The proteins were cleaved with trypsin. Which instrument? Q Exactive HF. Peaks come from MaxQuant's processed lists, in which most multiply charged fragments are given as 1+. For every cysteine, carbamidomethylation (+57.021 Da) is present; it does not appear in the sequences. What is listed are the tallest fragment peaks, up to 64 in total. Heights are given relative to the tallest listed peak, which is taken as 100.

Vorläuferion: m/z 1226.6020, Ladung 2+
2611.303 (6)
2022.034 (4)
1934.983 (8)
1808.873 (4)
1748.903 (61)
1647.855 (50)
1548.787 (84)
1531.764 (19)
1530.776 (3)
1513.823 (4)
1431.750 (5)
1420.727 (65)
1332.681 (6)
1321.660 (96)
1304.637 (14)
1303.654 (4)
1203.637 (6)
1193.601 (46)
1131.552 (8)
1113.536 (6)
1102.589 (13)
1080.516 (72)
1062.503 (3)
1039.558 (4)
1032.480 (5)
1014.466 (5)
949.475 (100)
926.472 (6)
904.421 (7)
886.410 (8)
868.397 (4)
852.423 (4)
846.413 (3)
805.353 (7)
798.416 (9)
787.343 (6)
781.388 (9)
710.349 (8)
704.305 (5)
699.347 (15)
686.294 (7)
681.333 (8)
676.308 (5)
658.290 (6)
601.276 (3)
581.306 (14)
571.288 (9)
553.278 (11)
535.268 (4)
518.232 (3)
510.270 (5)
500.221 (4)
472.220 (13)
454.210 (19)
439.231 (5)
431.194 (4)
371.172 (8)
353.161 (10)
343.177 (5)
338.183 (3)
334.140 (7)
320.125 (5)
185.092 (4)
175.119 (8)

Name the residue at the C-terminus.
R = arginine.

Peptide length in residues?
Residues: 22.

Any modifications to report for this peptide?
None.

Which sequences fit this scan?
1) GEFPSWTVQVQIMPAAEAATYR (confidence 99%)

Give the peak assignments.
m/z 175.119: y1
m/z 185.092: int. PS
m/z 334.140: b3
m/z 338.183: y2
m/z 353.161: int. PSW-H2O
m/z 371.172: int. PSW
m/z 431.194: b4
m/z 439.231: y3
m/z 472.220: int. PSWT
m/z 510.270: y4
m/z 571.288: int. PSWTV
m/z 581.306: y5
m/z 676.308: a6
m/z 686.294: b6-H2O
m/z 699.347: int. PSWTVQ
m/z 704.305: b6
m/z 710.349: y6
m/z 781.388: y7
m/z 787.343: b7-H2O
m/z 805.353: b7
m/z 852.423: y8
m/z 886.410: b8-H2O
m/z 904.421: b8
m/z 949.475: y9
m/z 1014.466: b9-H2O
m/z 1032.480: b9
m/z 1062.503: y10-H2O
m/z 1080.516: y10
m/z 1113.536: b10-H2O
m/z 1131.552: b10
m/z 1193.601: y11
m/z 1303.654: y12-H2O
m/z 1304.637: y12-NH3
m/z 1321.660: y12
m/z 1420.727: y13
m/z 1530.776: y14-H2O
m/z 1531.764: y14-NH3
m/z 1548.787: y14
m/z 1647.855: y15
m/z 1748.903: y16
m/z 1934.983: y17

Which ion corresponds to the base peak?
m/z 949.475: y9, the last 9 residues (PAAEAATYR), charge 1+.